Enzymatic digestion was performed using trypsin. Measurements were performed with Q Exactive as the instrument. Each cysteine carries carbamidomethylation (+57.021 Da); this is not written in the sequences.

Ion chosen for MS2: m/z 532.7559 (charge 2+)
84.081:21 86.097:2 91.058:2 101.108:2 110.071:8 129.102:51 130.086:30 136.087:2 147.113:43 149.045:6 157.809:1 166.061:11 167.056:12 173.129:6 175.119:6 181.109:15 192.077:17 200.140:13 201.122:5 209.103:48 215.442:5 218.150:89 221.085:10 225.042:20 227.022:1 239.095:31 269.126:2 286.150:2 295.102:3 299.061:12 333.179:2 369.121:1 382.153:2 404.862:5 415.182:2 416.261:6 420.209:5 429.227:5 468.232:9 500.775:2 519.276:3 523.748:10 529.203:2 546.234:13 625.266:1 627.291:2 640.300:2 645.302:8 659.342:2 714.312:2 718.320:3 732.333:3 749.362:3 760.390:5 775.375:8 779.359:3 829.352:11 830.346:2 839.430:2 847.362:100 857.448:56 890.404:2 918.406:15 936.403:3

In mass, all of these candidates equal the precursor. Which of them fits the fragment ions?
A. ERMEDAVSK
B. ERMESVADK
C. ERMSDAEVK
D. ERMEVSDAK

Option: D; peptide: ERMEVSDAK. Looking at matched b and y ions, we get 7 for A, 9 for B, 5 for C and 13 for D.

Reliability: 0.99
Marked peaks:
847.362 → b7
218.150 → y2
129.102 → y1-H2O
147.113 → y1
130.086 → y1-NH3
84.081 → imm(K-NH3)
918.406 → b8
200.140 → y2-H2O
546.234 → b4
829.352 → b7-H2O
523.748 → precursor-H2O 2+
468.232 → y8 2+
645.302 → b5
201.122 → y2-NH3
420.209 → y4
732.333 → b6
779.359 → y7
519.276 → y5
101.108 → imm(K)
529.203 → b4-NH3
286.150 → b2
890.404 → a8
627.291 → b5-H2O
415.182 → b7-H2O 2+
269.126 → b2-NH3
333.179 → y3